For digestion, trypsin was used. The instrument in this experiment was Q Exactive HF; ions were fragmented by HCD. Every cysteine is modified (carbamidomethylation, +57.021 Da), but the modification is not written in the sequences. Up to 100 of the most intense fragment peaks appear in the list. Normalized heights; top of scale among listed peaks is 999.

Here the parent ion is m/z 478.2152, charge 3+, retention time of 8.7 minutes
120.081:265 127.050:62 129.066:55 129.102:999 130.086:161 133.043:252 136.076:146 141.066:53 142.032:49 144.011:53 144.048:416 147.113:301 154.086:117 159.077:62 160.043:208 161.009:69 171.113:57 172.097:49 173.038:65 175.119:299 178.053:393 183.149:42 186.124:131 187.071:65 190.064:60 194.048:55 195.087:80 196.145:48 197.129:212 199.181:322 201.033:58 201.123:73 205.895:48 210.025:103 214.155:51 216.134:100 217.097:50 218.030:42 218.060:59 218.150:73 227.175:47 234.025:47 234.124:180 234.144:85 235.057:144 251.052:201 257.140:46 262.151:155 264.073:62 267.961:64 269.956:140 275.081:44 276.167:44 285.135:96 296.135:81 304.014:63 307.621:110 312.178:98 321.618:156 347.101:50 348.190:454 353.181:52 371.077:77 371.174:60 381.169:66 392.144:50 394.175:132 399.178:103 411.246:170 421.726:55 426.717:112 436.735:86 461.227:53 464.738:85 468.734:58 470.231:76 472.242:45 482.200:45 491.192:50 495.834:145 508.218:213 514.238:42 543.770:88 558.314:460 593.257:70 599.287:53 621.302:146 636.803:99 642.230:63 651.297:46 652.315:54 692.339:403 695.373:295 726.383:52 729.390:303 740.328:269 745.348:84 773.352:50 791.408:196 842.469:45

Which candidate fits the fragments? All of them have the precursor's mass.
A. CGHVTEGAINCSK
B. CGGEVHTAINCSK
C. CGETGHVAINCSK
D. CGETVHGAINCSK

The answer is C, CGETGHVAINCSK.

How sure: 0.99
Annotation: 129.102 (y(1)-H2O), 692.339 (y(6)), 147.113 (y(1)), 133.043 (a(1)), 508.218 (y(4)), 791.408 (y(7)), 130.086 (y(1)-NH3), 321.618 (b(6)^2), 621.302 (y(5)), 394.175 (y(3)), 216.134 (y(2)-H2O), 636.803 (y(12)^2), 543.770 (y(10)^2), 464.738 (y(8)^2), 234.144 (y(2)), 296.135 (TGH internal), 642.230 (b(6)), 190.064 (a(2)), 218.060 (b(2)), 599.287 (y(11)-H2O^2), 491.192 (y(4)-NH3), 347.101 (b(3))